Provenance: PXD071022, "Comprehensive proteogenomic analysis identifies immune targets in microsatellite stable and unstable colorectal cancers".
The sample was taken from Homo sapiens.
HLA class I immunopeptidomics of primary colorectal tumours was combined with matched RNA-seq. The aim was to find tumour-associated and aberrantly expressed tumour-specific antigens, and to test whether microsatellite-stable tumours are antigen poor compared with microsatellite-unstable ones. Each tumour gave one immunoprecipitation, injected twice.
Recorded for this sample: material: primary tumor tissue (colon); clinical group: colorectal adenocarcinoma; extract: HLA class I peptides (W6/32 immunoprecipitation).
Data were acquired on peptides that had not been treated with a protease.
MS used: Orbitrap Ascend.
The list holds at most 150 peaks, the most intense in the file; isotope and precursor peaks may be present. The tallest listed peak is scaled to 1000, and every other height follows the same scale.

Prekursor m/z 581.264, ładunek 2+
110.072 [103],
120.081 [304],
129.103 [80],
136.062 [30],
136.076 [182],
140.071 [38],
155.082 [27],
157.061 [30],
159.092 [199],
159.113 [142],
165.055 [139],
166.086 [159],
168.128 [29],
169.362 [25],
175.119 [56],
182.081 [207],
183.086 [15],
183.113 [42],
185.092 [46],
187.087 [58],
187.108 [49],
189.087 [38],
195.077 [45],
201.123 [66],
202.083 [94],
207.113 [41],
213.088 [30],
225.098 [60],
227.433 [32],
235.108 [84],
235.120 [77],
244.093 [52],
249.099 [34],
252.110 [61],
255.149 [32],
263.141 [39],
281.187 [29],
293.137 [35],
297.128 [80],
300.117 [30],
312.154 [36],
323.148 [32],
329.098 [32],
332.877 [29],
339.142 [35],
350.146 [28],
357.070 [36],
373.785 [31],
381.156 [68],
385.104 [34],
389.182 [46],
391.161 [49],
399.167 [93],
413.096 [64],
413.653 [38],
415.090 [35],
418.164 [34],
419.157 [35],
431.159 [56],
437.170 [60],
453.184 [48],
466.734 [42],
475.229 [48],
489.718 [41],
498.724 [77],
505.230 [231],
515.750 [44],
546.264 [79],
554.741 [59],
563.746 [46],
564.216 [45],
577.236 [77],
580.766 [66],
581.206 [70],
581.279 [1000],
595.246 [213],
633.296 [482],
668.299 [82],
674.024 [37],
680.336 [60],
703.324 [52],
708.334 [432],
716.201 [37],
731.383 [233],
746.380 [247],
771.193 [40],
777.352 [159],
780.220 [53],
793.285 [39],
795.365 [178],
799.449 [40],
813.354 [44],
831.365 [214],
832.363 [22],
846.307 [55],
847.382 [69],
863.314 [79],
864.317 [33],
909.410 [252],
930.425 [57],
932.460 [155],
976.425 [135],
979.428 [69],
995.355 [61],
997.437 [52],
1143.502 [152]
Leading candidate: PHDSSALSNSF [very strong, 99%]
Modifications: none | Source protein: TBC1 domain family member 17 (TBC1D17, Q9HA65) | Position in protein: 188-198
Assignments:
166.086 y1
235.120 b2
350.146 b3
595.246 b6
708.334 b7
795.365 b8
909.410 b9
498.724 b10^2
235.108 y2-H2O
437.170 y4-NH3
577.236 b6-H2O
777.352 b8-H2O
389.182 b8-H2O^2
489.718 b10-H2O^2
680.336 a7
110.072 imm(H)
120.081 imm(F)